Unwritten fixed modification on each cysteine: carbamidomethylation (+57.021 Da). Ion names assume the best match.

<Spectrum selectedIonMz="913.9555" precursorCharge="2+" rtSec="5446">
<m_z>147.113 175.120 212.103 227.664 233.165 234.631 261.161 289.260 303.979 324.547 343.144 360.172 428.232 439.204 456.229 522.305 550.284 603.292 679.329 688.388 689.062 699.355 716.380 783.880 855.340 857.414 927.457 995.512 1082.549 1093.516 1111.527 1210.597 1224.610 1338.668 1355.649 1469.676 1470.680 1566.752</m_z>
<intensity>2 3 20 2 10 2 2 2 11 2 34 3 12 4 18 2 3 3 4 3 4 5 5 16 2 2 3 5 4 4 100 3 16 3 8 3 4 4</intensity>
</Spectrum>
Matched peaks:
mz,ion
147.11,y1
212.10,internal-PN
233.17,a2
261.16,b2
343.14,internal-PNM
456.23,internal-PNML
550.28,y5
603.29,b5
679.33,y6
688.39,a6
699.36,b6-NH3
716.38,b6
783.88,y14^2+
857.41,y15^2+
927.46,y8
1093.52,y10-H2O
1111.53,y10
1224.61,y11
1355.65,y12
1566.75,y14
Rank 1: LFPNMLPSTFETQSSK (very high, 99%)
PTMs: none
Formula: C82H127N19O26S
Monoisotopic mass: 1825.8920 Da
Mass error: +2.4 ppm
Source protein: Mitochondrial proton/calcium exchanger protein (LETM1, Q0VCA3)
Observed mass: 1825.896 Da

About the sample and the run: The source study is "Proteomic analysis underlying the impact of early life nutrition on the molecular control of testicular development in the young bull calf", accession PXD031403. Material from Bos taurus was analysed. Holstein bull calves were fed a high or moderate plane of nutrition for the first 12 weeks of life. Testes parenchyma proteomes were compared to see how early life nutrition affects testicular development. Sample conditions: material: testes parenchyma. Protease: trypsin. Instrument: Q Exactive (fragmentation by HCD).